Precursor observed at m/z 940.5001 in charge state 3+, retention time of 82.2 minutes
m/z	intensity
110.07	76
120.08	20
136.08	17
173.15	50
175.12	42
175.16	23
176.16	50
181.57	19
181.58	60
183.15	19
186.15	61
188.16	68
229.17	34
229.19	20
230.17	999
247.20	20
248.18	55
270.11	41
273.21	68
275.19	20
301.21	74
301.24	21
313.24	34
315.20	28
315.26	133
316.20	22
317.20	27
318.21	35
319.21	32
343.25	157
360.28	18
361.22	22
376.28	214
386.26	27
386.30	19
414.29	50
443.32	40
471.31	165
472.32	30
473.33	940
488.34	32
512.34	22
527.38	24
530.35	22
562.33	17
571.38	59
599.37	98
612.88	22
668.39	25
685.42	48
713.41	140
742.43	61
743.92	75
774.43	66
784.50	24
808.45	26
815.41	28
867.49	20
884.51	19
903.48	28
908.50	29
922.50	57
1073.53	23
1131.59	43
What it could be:
* [TMT6plex]-LQQNPGK[TMT6plex]FDELDM[Oxidation]SPGDPK[TMT6plex] | confident
Modified residues: a TMT 6/10/11-plex tag on the N-terminus, a TMT 6/10/11-plex tag on K7, oxidation on M13 and a TMT 6/10/11-plex tag on K19 | Elemental formula: C115[13C]12H202N27[15N]3O39S | Theoretical neutral mass: 2818.4780 Da | Precursor mass error: +0.2 ppm | Observed mass: 2818.478 Da | Order taken from the database: P5-G6, F8-D9, L11-D12, M13-S14, P15-D17
Fragment assignments: y1+ at 376.28; y2+ at 473.33; y5+ at 742.43; b1+ at 343.25; b2+ at 471.31; b3+ at 599.37; b4+ at 713.41; b6+ at 867.49; b7++ at 612.88; b9++ at 743.92; b10++ at 808.45; b12++ at 922.50; a1+ at 315.26; a2+ at 443.32; a3+ at 571.38; a4+ at 685.42; internal-PGD at 270.11; internal-PGK[TMT6plex] at 512.34; internal-PGK[TMT6plex]FD at 774.43; internal-PGK[TMT6plex]FDE at 903.48; Imm-F at 120.08; tag ion at 230.17

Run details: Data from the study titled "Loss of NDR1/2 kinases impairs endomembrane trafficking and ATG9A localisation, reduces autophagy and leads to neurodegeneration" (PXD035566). In terms of species, the sample is from Mus musculus. Hippocampus lysis, trypsin digestion, TMT 10-plex labelling, pooling, C18 cleanup, sequential TiO2/Fe-NTA phosphoenrichment (flow-through for total proteome), high-pH reversed-phase fractionation; DDA on Orbitrap Eclipse with HCD MS2 or SPS MS3. Sample conditions: strain: C57BL/6J background; material: hippocampus; time: postnatal day 20; extract: total proteome (phospho-enrichment flow-through), high-pH reversed-phase fraction; tmt mix: 5 control and 5 Ndr1/2 double knockout hippocampi; fraction: high-pH fraction 4. The peptides result from digestion with trypsin. Instrument: Orbitrap Eclipse (fragmentation by HCD).